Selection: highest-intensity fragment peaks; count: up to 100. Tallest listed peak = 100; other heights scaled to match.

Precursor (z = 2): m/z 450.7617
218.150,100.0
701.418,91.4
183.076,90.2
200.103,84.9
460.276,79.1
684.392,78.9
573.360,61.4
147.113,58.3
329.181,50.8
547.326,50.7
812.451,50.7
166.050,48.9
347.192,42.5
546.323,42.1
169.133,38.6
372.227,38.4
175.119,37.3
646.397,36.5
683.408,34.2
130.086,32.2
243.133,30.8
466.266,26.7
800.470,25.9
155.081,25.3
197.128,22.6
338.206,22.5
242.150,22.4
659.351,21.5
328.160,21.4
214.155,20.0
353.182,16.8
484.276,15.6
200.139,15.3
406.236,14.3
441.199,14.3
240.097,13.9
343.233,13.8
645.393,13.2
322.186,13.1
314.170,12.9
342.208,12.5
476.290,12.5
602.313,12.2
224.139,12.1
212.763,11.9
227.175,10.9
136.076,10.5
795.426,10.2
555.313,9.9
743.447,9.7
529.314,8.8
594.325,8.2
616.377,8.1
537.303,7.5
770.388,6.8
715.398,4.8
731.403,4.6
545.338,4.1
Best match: AQQILEAK
Match probability: 98%
Formula: C39H69N11O13
Calculated monoisotopic mass: 899.5076 Da
Intensity explained: 61%
Cleavages seen: 6 of 7
Residues whose order the peaks leave open: A1-Q2
Assignments: 130.086 (y(1)-NH3+), 147.113 (y(1)+), 183.076 (b(2)-NH3+), 200.103 (b(2)+), 200.139 (y(2)-H2O+), 214.155 (int QI-CO), 218.150 (y(2)+), 227.175 (int IL), 242.150 (int QI), 243.133 (int LE), 314.170 (int LEA), 328.160 (b(3)+), 329.181 (y(3)-H2O+), 342.208 (y(6)-H2O++), 347.192 (y(3)+), 406.236 (y(7)-H2O++), 460.276 (y(4)+), 484.276 (int QILE), 537.303 (b(5)-NH3+), 573.360 (y(5)+), 683.408 (y(6)-H2O+), 684.392 (y(6)-NH3+), 701.418 (y(6)+), 812.451 (y(7)-NH3+)

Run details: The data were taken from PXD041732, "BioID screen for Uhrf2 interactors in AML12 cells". The origin of the sample is Mus musculus. Experimental condition: strain: AML12; material: hepatocyte cell line cells; genotype: doxycycline-inducible Uhrf2-BioID; treatment: doxycycline + MG-132; dose: doxycycline 10 ug/ml, MG-132 5 uM; medium: DMEM, 10% FBS, 1% penicillin/streptomycin, 50 uM biotin; extract: streptavidin pull-down of biotinylated proteins. Proteolysis was carried out with trypsin. Acquisition was done on Q Exactive HF.